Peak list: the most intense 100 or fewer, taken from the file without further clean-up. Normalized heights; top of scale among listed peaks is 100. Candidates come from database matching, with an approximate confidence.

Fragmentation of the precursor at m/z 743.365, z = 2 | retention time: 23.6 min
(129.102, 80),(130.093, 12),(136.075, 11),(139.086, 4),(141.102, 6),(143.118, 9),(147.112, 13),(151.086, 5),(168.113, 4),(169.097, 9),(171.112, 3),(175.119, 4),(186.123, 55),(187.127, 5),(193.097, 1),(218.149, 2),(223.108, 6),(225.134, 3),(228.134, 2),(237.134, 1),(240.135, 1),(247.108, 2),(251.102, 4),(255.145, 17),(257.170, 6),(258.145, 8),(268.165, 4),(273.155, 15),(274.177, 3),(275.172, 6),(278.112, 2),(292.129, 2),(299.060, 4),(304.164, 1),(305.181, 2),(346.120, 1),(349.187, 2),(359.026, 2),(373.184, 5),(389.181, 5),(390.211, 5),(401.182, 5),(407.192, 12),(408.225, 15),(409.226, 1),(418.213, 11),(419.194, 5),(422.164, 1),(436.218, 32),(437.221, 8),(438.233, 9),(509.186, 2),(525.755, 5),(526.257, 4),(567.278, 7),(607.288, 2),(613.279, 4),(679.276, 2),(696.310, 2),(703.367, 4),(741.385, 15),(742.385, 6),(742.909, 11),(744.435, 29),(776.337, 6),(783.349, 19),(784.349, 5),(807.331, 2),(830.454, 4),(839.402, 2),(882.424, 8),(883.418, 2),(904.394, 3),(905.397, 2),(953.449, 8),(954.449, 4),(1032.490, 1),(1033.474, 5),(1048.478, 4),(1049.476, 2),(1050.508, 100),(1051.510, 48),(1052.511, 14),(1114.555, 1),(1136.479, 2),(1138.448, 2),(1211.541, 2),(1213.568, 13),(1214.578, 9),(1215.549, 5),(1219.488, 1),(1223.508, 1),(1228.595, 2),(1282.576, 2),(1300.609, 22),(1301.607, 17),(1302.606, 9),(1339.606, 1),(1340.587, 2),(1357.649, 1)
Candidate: GKSYPAVSEEYQK
Assignment confidence: 99%
Modifications: none | Molecular formula: C66H100N16O23 | Calculated mass: 1484.7147 Da | Explained intensity: 77% | Stretches of unproven order: G1-K2
Peak labels: y1-H2O (129.102), Imm-Y (136.075), AV-CO internal (143.118), y1 (147.112), b2-H2O (168.113), b2-NH3 (169.097), AV internal (171.112), b2 (186.123), b2 iso1 (187.127), SY-CO internal (223.108), SY internal (251.102), b3-H2O (255.145), y2-NH3 (258.145), PAV internal (268.165), b3 (273.155), y2 (275.172), YQ internal (292.129), SEE internal (346.120), a4 (408.225), a4 iso1 (409.226), b4-H2O (418.213), b4-NH3 (419.194), b4 (436.218), b4 iso1 (437.221), y3 (438.233), SEEY internal (509.186), y9^2 (525.755), y9^2 iso1 (526.257), y4 (567.278), y10^2 (607.288), PAVSEE internal (613.279), y5 (696.310), b7 (703.367), y6 (783.349), y6 iso1 (784.349), y7 (882.424), y8 (953.449), y8 iso1 (954.449), y9-H2O (1032.490), y9-NH3 (1033.474), b10 (1048.478), b10 iso1 (1049.476), y9 (1050.508), y9 iso1 (1051.510), y9 iso2 (1052.511), b11 (1211.541), y10 (1213.568), y10 iso1 (1214.578), y11-H2O (1282.576), y11 (1300.609), y11 iso1 (1301.607), y11 iso2 (1302.606), b12 (1339.606)

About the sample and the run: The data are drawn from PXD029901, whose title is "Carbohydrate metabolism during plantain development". The biological source of the sample is Musa AAB Group. The sample: material: fruit pulp; extract: phenol extraction, ammonium acetate precipitation, tryptic digest. Enzymatic digestion was performed using trypsin. The mass spectrometer was Q Exactive.